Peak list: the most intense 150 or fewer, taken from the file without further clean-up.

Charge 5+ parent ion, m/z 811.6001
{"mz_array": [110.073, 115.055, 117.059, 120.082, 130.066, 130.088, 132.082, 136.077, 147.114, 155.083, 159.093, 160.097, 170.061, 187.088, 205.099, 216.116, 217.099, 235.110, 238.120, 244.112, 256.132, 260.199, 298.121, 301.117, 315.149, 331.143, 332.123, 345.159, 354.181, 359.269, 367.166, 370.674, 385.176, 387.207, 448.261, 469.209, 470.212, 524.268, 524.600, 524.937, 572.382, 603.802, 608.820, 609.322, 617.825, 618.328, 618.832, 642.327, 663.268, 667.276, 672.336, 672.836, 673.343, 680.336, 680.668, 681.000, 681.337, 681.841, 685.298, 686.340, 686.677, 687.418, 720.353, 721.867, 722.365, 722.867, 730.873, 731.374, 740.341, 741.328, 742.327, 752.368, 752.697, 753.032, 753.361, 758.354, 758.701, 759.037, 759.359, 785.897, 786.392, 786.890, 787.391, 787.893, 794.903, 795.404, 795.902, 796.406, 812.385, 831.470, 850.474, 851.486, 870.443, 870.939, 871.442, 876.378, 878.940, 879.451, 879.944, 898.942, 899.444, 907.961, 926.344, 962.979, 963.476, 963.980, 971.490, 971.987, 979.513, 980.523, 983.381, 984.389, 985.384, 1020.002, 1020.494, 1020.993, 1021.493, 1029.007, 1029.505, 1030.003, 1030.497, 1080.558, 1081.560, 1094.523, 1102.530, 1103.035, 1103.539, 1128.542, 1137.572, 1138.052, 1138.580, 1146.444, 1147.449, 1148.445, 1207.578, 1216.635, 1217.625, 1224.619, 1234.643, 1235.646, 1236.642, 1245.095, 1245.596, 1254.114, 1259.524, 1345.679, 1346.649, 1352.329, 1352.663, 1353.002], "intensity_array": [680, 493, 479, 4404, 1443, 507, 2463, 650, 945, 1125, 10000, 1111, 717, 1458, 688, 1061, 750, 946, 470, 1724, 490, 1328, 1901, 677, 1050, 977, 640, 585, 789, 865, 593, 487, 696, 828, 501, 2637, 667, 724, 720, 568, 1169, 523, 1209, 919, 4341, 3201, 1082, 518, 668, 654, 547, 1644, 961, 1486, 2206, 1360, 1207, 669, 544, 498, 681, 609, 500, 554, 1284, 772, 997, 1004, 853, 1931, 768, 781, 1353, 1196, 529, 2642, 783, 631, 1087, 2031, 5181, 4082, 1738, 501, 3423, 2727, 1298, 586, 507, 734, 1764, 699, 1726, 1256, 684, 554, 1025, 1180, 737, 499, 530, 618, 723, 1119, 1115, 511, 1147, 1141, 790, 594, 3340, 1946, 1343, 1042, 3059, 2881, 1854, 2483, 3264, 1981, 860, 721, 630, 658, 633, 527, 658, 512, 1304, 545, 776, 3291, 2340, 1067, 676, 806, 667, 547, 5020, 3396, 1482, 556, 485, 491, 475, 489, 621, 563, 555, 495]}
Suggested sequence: QATADRDPAGLQHVQPAGQDFSASGWQPGTEYDNVVLK, probability 90%
Calculated mass: 4052.9253 Da; Precursor error: +9.6 ppm; Species: Homo sapiens; Precursor neutral mass: 4052.964 Da
Identified fragments: immonium H at 110.073, immonium F at 120.082, y1-NH3 at 130.088, immonium Y at 136.077, y1 at 147.114, int(PG) at 155.083, immonium W at 159.093, immonium W M+1 at 160.097, int(GW-CO) at 216.116, int(FS-H2O) at 217.099, int(FS) at 235.110, int(PGT-H2O) at 238.120, int(GW) at 244.112, int(PGT) at 256.132, y2 at 260.199, int(GQD) at 301.117, int(WQ) at 315.149, int(SGW) at 331.143, b4-H2O at 354.181, y3 at 359.269, b7-H2O(2+) at 370.674, int(PGTE) at 385.176, b5-H2O at 469.209, b5-H2O M+1 at 470.212, y5 at 572.382, b12-H2O(2+) at 603.802, y11-H2O(2+) at 608.820, y11-H2O(2+) M+1 at 609.322, y11(2+) at 617.825, y11(2+) M+1 at 618.328, y11(2+) M+2 at 618.832, int(PGTEYD) at 663.268, b13-H2O(2+) at 672.336, b20(3+) at 686.340, b20(3+) M+1 at 686.677, y6 at 687.418, b14-H2O(2+) at 721.867, b14-NH3(2+) at 722.365, b14-NH3(2+) M+1 at 722.867, b14(2+) at 730.873, b14(2+) M+1 at 731.374, b7-H2O at 740.341, b7-NH3 at 741.328, b7-NH3 M+1 at 742.327, b7 at 758.354, b7 M+1 at 759.359, b15-H2O(2+) at 785.897, b15-NH3(2+) at 786.392, b15-NH3(2+) M+1 at 786.890, b15-NH3(2+) M+2 at 787.391, b15-NH3(2+) M+3 at 787.893, b15(2+) at 794.903, b15(2+) M+1 at 795.404, b15(2+) M+2 at 795.902, b15(2+) M+3 at 796.406, y7 at 850.474, b17-NH3(2+) at 870.443, b17-NH3(2+) M+1 at 870.939, b17-NH3(2+) M+2 at 871.442, b17(2+) at 878.940, b19-NH3(2+) at 962.979, b19-NH3(2+) M+1 at 963.476, b19-NH3(2+) M+2 at 963.980, b19(2+) at 971.490, b19(2+) M+1 at 971.987, y8 at 979.513, y8 M+1 at 980.523, b20-H2O(2+) at 1020.002, b20-NH3(2+) at 1020.494, b20-NH3(2+) M+1 at 1020.993, b20-NH3(2+) M+2 at 1021.493, b20(2+) at 1029.007, b20(2+) M+1 at 1029.505, b20(2+) M+2 at 1030.003, b20(2+) M+3 at 1030.497, y9 at 1080.558, y9 M+1 at 1081.560, b21(2+) at 1102.530, b21(2+) M+1 at 1103.035, b21(2+) M+2 at 1103.539, b12-NH3 at 1207.578, y11-H2O at 1216.635, b12 at 1224.619, y11 at 1234.643, y11 M+1 at 1235.646, y11 M+2 at 1236.642, b25-NH3(2+) at 1245.095, b25-NH3(2+) M+1 at 1245.596, y12-NH3 at 1345.679, b26(2+) at 1346.649

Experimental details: Derived from Homo sapiens. Proteins were subjected to digestion with trypsin. Fragment ions were generated by HCD.